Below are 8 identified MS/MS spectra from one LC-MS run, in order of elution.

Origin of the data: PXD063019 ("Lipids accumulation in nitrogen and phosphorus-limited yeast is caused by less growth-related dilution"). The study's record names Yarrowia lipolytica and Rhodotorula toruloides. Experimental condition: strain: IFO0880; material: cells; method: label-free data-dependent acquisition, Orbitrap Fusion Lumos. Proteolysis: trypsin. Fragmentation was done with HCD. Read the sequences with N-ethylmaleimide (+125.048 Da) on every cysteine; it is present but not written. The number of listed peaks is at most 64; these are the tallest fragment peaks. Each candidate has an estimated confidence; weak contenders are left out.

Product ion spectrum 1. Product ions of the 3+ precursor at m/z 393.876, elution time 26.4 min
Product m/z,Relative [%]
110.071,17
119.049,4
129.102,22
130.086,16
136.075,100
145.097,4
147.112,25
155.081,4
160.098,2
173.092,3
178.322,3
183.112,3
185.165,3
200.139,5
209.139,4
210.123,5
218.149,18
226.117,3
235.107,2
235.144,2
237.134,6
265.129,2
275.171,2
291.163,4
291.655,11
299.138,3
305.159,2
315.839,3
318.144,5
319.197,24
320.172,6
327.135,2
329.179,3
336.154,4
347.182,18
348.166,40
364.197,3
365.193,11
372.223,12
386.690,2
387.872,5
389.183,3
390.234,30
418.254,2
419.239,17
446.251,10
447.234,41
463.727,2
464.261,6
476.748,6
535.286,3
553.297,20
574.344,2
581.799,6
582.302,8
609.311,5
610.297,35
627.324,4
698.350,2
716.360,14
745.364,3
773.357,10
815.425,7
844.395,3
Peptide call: QVHVYYATAK
P(correct): 0.99
Could also be: none close
PTMs: none | Chemical formula: C55H82N14O15 | Calculated monoisotopic mass: 1178.6084 Da | Share of listed intensity explained: 85%
Ions assigned: 110.071 -> imm. H; 129.102 -> y1-18; 130.086 -> y1-17; 136.075 -> imm. Y; 145.097 -> internal-AT-28; 147.112 -> y1; 155.081 -> internal-AT-18; 173.092 -> internal-AT; 200.139 -> a2; 209.139 -> internal-VH-28; 210.123 -> b2-18; 218.149 -> y2; 235.107 -> internal-YA; 237.134 -> internal-VH; 299.138 -> internal-YY-28; 305.159 -> b5-18(2+); 318.144 -> internal-YAT-18; 319.197 -> y3; 327.135 -> internal-YY; 336.154 -> internal-YAT; 347.182 -> b3-18; 348.166 -> b3-17; 365.193 -> b3; 372.223 -> y4-18; 386.690 -> b6-18(2+); 387.872 -> precursor-18(3+); 390.234 -> y4; 446.251 -> b4-18; 447.234 -> b4-17; 464.261 -> b4; 476.748 -> y8(2+); 535.286 -> y5-18; 553.297 -> y5; 609.311 -> b5-18; 610.297 -> b5-17; 627.324 -> b5; 698.350 -> y6-18; 716.360 -> y6; 773.357 -> b6-17; 815.425 -> y7; 844.395 -> b7-17

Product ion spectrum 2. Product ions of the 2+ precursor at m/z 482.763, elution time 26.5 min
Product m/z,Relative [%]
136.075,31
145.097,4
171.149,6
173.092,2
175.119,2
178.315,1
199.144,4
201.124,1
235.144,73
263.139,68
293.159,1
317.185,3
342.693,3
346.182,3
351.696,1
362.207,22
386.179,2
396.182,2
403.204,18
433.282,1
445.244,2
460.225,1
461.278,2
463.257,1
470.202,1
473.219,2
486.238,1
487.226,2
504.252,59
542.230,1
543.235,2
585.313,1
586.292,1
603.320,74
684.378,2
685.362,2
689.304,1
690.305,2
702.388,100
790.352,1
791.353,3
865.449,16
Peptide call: VYVVTGGNR
P(correct): 0.99
Could also be: none close
PTMs: none | Chemical formula: C42H69N13O13 | Calculated monoisotopic mass: 963.5138 Da | Share of listed intensity explained: 95%
Ions assigned: 136.075 -> imm. Y; 171.149 -> internal-VV-28; 175.119 -> y1; 199.144 -> internal-VV; 201.124 -> internal-VT; 235.144 -> a2; 263.139 -> b2; 293.159 -> y6-18(2+); 342.693 -> y7-18(2+); 346.182 -> y3; 351.696 -> y7(2+); 362.207 -> b3; 386.179 -> y4-17; 403.204 -> y4; 433.282 -> a4; 461.278 -> b4; 463.257 -> internal-YVVT; 486.238 -> y5-18; 487.226 -> y5-17; 504.252 -> y5; 585.313 -> y6-18; 586.292 -> y6-17; 603.320 -> y6; 684.378 -> y7-18; 685.362 -> y7-17; 702.388 -> y7; 865.449 -> y8

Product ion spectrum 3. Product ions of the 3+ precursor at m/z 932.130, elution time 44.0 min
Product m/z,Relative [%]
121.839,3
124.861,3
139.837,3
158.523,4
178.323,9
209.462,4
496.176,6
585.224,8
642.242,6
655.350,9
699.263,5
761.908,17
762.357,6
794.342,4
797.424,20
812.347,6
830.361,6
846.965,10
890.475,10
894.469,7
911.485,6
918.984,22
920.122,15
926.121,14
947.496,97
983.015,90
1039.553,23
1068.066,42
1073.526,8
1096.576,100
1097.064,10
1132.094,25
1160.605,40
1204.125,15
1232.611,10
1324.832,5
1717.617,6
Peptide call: EGSGGSGAGGLAGGSVAGGVASTRPGGSVQPPR
P(correct): 0.90
Could also be: none close
PTMs: none | Chemical formula: C113H188N40O43 | Calculated monoisotopic mass: 2793.3754 Da | Share of listed intensity explained: 85%
Ions assigned: 585.224 -> b8-18; 642.242 -> b9-18; 655.350 -> y13(2+); 699.263 -> b10-18; 761.908 -> y16(2+); 797.424 -> y8; 812.347 -> b11-18; 830.361 -> b11; 846.965 -> y18(2+); 890.475 -> y19(2+); 894.469 -> y9; 918.984 -> y20(2+); 926.121 -> precursor-18(3+); 947.496 -> y21(2+); 983.015 -> y22(2+); 1039.553 -> y23(2+); 1068.066 -> y24(2+); 1096.576 -> y25(2+); 1132.094 -> y26(2+); 1160.605 -> y27(2+); 1204.125 -> y28(2+)

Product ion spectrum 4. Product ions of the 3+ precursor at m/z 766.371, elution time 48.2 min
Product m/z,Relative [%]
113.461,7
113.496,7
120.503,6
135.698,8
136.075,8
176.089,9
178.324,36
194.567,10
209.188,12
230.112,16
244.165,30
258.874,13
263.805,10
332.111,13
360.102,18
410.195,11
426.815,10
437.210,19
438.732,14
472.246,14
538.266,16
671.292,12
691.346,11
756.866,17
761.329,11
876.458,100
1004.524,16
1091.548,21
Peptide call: SAAATAAASSSAASTSQPQLTFDR
P(correct): 0.90
Could also be: none close
PTMs: none | Chemical formula: C94H153N29O38 | Calculated monoisotopic mass: 2296.0931 Da | Share of listed intensity explained: 42%
Ions assigned: 230.112 -> b3; 437.210 -> y3; 438.732 -> y7(2+); 538.266 -> y4; 876.458 -> y7; 1004.524 -> y8; 1091.548 -> y9

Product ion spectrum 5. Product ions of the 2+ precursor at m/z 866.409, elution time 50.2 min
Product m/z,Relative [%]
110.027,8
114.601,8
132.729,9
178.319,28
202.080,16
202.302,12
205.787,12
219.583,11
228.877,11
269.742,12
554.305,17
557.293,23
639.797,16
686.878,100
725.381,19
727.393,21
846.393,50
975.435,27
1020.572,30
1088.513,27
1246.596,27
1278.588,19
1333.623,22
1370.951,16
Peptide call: VGNQSSALEPNMTMPR
P(correct): 0.90
Could also be: none close
PTMs: none | Chemical formula: C70H118N22O25S2 | Calculated monoisotopic mass: 1730.8080 Da | Share of listed intensity explained: 28%
Ions assigned: 846.393 -> y7; 975.435 -> y8; 1088.513 -> y9; 1246.596 -> y11; 1333.623 -> y12

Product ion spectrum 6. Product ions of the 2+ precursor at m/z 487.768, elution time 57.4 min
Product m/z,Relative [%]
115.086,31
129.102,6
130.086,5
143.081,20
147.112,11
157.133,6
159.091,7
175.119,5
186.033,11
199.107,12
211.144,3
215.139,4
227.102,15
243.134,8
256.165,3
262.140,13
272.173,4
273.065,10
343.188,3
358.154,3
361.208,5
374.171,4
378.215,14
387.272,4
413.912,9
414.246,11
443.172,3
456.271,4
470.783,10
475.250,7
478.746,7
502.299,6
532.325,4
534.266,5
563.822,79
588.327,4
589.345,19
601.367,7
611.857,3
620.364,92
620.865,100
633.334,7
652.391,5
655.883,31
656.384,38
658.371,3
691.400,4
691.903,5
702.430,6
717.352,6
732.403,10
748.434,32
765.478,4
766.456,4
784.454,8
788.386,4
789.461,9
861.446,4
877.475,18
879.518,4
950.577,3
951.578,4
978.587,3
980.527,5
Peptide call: PEFVDVIR
P(correct): 0.90
Could also be: none close
PTMs: none | Chemical formula: C45H71N11O13 | Calculated monoisotopic mass: 973.5233 Da | Share of listed intensity explained: 13%
Ions assigned: 175.119 -> y1; 199.107 -> a2; 227.102 -> b2; 374.171 -> b3; 387.272 -> y3; 502.299 -> y4; 601.367 -> y5; 748.434 -> y6; 877.475 -> y7

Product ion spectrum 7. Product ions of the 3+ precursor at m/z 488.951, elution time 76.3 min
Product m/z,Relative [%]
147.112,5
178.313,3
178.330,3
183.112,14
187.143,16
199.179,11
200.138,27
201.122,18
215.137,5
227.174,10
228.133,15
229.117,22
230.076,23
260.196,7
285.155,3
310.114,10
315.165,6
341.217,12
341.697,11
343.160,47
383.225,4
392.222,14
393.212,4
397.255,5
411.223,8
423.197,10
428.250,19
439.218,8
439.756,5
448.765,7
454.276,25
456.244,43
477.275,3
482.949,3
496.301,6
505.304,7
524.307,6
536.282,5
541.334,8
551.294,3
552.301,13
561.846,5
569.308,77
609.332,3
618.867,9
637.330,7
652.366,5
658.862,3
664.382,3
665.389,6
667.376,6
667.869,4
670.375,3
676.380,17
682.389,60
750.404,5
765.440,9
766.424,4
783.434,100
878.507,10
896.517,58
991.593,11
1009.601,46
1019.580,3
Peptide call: LDNILLTLDGHIK
P(correct): 0.99
Could also be: none close
PTMs: none | Chemical formula: C66H113N17O20 | Calculated monoisotopic mass: 1463.8348 Da | Share of listed intensity explained: 89%
Ions assigned: 147.112 -> y1; 187.143 -> internal-LT-28; 199.179 -> internal-IL-28; 200.138 -> internal-NI-28; 201.122 -> a2; 215.137 -> internal-LT; 227.174 -> internal-IL; 228.133 -> internal-NI; 229.117 -> b2; 230.076 -> internal-DN; 260.196 -> y2; 285.155 -> y5(2+); 310.114 -> internal-DGH; 315.165 -> a3; 341.217 -> internal-NIL; 341.697 -> y6(2+); 343.160 -> b3; 392.222 -> y7(2+); 397.255 -> y3; 423.197 -> internal-LDGH; 428.250 -> a4; 439.218 -> b4-17; 439.756 -> y8-18(2+); 448.765 -> y8(2+); 454.276 -> y4; 456.244 -> b4; 482.949 -> precursor-18(3+); 496.301 -> y9-18(2+); 505.304 -> y9(2+); 551.294 -> y5-18; 552.301 -> b5-17; 561.846 -> y10(2+); 569.308 -> y5; 618.867 -> y11(2+); 664.382 -> y6-18; 665.389 -> b6-17; 667.376 -> y12-18(2+); 667.869 -> y12-17(2+); 676.380 -> y12(2+); 682.389 -> y6; 783.434 -> y7; 878.507 -> y8-18; 896.517 -> y8; 991.593 -> y9-18; 1009.601 -> y9

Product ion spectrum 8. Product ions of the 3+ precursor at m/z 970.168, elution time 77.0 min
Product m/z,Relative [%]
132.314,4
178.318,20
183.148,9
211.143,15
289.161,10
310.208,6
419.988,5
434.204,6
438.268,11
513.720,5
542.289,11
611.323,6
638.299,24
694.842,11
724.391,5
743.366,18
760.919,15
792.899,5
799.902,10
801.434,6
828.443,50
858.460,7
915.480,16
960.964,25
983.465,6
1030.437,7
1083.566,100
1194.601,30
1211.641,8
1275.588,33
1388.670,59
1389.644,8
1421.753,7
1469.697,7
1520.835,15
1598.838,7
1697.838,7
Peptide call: RAGGAFLGAGMGNDLPLVQPASPPTGLESK
P(correct): 0.90
Could also be: none close
PTMs: none | Chemical formula: C127H206N36O40S | Calculated monoisotopic mass: 2907.4913 Da | Share of listed intensity explained: 75%
Ions assigned: 183.148 -> internal-LP-28; 211.143 -> internal-LP; 438.268 -> internal-PLVQ; 542.289 -> y11(2+); 638.299 -> b14(2+); 694.842 -> b15(2+); 743.366 -> b16(2+); 760.919 -> y15(2+); 799.902 -> b17(2+); 801.434 -> b9; 828.443 -> y8; 858.460 -> b10; 915.480 -> y9; 1083.566 -> y11; 1194.601 -> y12-17; 1211.641 -> y12; 1275.588 -> b14; 1388.670 -> b15; 1520.835 -> y15